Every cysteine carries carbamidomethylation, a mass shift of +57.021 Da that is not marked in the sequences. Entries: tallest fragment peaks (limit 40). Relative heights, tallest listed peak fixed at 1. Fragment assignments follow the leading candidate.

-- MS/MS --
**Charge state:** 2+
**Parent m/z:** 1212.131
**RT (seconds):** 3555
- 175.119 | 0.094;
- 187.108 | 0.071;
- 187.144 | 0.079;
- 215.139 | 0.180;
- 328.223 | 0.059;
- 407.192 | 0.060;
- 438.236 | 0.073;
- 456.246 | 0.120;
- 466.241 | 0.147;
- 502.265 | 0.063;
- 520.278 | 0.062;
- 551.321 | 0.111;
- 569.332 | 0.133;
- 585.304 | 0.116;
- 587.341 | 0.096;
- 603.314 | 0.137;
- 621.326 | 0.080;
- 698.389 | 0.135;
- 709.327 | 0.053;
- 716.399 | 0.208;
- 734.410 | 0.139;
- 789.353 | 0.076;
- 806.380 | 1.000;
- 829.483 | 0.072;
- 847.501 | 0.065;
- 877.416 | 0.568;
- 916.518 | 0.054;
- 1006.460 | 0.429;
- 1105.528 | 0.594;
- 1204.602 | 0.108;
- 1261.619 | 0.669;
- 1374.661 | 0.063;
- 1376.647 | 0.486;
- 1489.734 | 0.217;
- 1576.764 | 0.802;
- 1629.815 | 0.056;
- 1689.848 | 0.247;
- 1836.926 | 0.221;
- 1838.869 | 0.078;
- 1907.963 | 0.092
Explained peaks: {"y1": 175.12, "y4": 466.24, "y7": 709.33, "y8": 806.38, "y9": 877.42, "y10": 1006.46, "y11": 1105.53, "y12": 1204.60, "y13": 1261.62, "y14": 1376.65, "y15": 1489.73, "y16": 1576.76, "y17": 1689.85, "y18": 1836.93, "y19": 1907.96, "b2": 215.14, "b3": 328.22, "b6": 587.34, "b7": 734.41, "b8": 847.50, "y8-NH3": 789.35, "b6-H2O": 569.33, "b7-H2O": 716.40, "b8-H2O": 829.48, "b9-H2O": 916.52, "a2": 187.14, "int(STAF)": 407.19}
Leading candidate: TLISTAFISLDGVVEAPGGEAGYR
Est. probability: 0.99
Mods: none
Calculated monoisotopic mass: 2422.2380 Da
Matched intensity: 86%
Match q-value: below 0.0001
From protein: Bacterial bifunctional deaminase-reductase C-terminal domain-containing protein (FRAAL4173, Q0RI56)
Protein's organism: Frankia alni
Measured neutral mass: 2422.247 Da
Residues whose order the peaks leave open: T1-L2, S4-T5, G18-E20, A21-Y23

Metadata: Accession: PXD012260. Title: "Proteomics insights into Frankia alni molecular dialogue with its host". The sample comes from Frankia alni ACN14a. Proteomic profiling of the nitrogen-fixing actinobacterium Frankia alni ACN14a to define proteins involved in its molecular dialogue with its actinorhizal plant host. Experimental condition: strain: ACN14a. Proteins were subjected to digestion with trypsin. Measured on Q Exactive.